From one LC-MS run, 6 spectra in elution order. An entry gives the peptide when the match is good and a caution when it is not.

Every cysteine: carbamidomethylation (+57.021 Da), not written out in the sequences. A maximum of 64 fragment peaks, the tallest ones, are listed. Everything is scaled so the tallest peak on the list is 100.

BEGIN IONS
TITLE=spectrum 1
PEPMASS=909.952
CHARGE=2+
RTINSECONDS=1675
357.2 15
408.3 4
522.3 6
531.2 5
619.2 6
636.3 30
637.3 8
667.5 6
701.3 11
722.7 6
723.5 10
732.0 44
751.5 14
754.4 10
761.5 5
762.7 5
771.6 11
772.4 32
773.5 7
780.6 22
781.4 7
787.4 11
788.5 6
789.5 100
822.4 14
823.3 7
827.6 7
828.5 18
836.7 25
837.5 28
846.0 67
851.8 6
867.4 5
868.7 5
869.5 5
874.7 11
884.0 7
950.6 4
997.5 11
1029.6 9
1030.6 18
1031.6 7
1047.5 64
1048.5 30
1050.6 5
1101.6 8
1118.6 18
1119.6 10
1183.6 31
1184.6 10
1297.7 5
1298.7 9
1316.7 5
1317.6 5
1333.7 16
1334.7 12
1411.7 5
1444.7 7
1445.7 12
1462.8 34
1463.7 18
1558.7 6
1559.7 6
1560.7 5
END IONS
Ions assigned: 789.5 (y14++), 846.0 (y15++), 1047.5 (y9), 732.0 (y13++), 1462.8 (y13), 772.4 (b7), 1183.6 (b11), 636.3 (y5), 1048.5 (y9 iso1), 1118.6 (y10), 1030.6 (y9-NH3), 1463.7 (y13 iso1), 1333.7 (y12), 357.2 (b3), 822.4 (y7), 751.5 (y6), 1334.7 (y12 iso1), 1445.7 (y13-NH3), 701.3 (b6), 997.5 (b9), 1119.6 (y10 iso1), 754.4 (b7-H2O), 1184.6 (b11 iso1), 1029.6 (y9-H2O), 637.3 (y5 iso1), 1101.6 (y10-NH3), 1444.7 (y13-H2O), 773.5 (b7 iso1), 1031.6 (y9-NH3 iso1), 823.3 (y7 iso1), 1558.7 (b14), 667.5 (y12++), 522.3 (y4), 619.2 (y5-NH3), 1316.7 (y12-NH3), 1317.6 (y12-NH3 iso1), 869.5 (b8), 1050.6 (b10-H2O), 1297.7 (b12), 1411.7 (b13), 408.3 (y3), 950.6 (y8)
Proposed sequence: KLN[+0.9840]ESQAPKADNNFNK
Confidence in the match: almost certain, 98%
Could also be: none in contention
Calculated mass: 1817.8908 Da; Bond coverage: 13 of 15

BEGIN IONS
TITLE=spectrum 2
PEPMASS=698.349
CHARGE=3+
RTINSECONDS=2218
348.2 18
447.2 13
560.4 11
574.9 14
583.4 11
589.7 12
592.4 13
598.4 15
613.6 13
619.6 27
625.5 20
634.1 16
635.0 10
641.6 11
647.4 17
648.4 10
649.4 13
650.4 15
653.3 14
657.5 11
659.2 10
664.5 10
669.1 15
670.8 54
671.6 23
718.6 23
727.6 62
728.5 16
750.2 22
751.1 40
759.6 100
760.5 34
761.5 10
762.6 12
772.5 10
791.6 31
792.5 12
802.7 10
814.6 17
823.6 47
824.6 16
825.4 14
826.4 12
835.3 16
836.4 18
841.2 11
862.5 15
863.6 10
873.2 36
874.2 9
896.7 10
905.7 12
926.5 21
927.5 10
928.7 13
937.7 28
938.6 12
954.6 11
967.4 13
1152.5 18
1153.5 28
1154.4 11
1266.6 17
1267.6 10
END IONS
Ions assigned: 759.6 (y13++), 823.6 (y14++), 873.2 (y15++), 937.7 (y16++), 926.5 (y7), 625.5 (b12-H2O++ or y16+++), 348.2 (b3), 447.2 (b4), 927.5 (y7 iso1)
Proposed sequence: SMEVKPAQASHTNYLLM[+15.9949]R with an M+1 precursor
Confidence in the match: more likely than not, 65%
Could also be: none in contention

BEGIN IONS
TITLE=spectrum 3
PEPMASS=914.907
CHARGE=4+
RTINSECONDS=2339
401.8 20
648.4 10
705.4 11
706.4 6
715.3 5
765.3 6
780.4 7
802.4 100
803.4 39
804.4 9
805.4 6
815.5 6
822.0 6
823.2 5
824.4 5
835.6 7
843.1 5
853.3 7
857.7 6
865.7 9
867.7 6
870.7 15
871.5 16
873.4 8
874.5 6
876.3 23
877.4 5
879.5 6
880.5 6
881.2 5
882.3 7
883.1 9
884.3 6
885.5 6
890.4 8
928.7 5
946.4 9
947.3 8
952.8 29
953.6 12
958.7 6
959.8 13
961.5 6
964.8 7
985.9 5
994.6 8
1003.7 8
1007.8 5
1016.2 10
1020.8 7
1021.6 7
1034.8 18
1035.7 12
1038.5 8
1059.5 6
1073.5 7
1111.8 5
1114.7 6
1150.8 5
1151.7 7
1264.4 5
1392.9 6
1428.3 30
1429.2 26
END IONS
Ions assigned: 802.4 (y8), 803.4 (y8 iso1), 1428.3 (b32++), 401.8 (y8++), 1034.8 (y34+++), 959.8 (y31+++), 705.4 (y7), 1016.2 (y33+++), 648.4 (y6), 946.4 (b11-H2O), 994.6 (b22++), 873.4 (y9), 780.4 (b9), 835.6 (y18++), 1059.5 (y11), 706.4 (y7 iso1), 874.5 (y9 iso1)
Proposed sequence: VGPADDGPAPSGEEEGEGGGEAGGKEPAADAAPGPSAAFR + a sodium ion in place of a proton (+21.982 Da) (site open)
Confidence in the match: about even, 40%
Could also be: none in contention

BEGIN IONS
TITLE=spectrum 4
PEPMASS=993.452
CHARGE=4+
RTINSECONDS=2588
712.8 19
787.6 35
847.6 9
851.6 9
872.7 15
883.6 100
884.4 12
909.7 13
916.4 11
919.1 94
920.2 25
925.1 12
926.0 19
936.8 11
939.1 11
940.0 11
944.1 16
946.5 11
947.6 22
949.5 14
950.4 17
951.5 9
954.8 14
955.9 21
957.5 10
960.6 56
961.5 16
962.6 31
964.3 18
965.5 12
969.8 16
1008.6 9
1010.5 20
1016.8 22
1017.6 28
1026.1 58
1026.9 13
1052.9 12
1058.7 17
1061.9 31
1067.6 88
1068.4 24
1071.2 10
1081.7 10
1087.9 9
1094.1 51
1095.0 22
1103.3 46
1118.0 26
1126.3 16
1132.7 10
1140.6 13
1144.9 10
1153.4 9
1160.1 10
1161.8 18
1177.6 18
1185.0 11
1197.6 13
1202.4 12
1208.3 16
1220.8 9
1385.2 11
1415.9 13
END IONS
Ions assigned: 883.6 (y17++), 919.1 (y18++), 1067.6 (b20++), 1026.1 (y20++), 960.6 (b18++), 1094.1 (b21-H2O++), 1103.3 (b21++), 1061.9 (y21++), 1161.8 (y23++), 969.8 (y19++), 1126.3 (y22++), 1415.9 (b27++), 1140.6 (y11), 925.1 (b17++)
Proposed sequence: DGEAQKQEEDESCAAAEALTAPEDAGRPAVNSPANQSR with an M+1 precursor
Confidence in the match: highly likely, 90%
Could also be: none in contention
Calculated mass: 3968.7679 Da; Bond coverage: 8 of 37

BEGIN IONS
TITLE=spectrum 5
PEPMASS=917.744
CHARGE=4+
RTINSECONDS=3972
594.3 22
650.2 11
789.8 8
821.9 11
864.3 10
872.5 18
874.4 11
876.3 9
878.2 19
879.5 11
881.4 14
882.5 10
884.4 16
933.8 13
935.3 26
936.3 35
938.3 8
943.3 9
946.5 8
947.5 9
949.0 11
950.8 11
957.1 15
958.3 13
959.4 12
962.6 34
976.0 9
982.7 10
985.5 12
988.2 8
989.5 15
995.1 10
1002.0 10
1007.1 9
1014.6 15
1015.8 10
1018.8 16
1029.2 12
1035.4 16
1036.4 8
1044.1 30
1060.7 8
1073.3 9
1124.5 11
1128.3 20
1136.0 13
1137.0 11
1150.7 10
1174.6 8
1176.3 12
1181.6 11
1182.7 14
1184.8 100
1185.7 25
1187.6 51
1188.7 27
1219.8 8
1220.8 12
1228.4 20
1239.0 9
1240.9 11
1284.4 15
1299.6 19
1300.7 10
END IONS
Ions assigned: 1184.8 (y23++), 1187.6 (y11), 962.6 (y9 or y19++), 1044.1 (y20++), 1188.7 (y11 iso1), 1299.6 (b16), 872.5 (b20++), 1284.4 (y26++), 1136.0 (y22++), 1240.9 (b28++)
Proposed sequence: DGLPSTSASAAAAGAAPALYPALGLN[+0.9840]GLPQLGYQAAVLK with an M+1 precursor
Confidence in the match: highly likely, 90%
Could also be: none in contention
Calculated mass: 3665.9305 Da; Bond coverage: 6 of 38

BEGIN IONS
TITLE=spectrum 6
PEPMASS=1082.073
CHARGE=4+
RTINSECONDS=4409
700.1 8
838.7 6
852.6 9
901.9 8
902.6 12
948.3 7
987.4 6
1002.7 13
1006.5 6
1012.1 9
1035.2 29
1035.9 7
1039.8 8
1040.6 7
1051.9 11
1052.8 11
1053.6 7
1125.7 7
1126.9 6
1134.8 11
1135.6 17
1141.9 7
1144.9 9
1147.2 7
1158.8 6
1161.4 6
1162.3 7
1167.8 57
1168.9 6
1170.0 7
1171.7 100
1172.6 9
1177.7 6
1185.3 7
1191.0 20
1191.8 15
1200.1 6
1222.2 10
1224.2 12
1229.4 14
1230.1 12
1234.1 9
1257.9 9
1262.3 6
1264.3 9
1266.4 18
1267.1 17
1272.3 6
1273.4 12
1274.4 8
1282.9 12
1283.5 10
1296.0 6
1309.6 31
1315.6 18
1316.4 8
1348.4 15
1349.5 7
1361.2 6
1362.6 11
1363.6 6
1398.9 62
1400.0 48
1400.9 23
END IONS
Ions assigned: none
Proposed sequence: unknown

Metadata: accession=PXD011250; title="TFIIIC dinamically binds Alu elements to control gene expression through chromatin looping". This sample is of Homo sapiens origin. The protein sample was treated with trypsin for digestion. Fragmentation by CID; spectra measured on LTQ Orbitrap Velos. Low-resolution MS/MS; allow 0.5 m/z on fragment masses.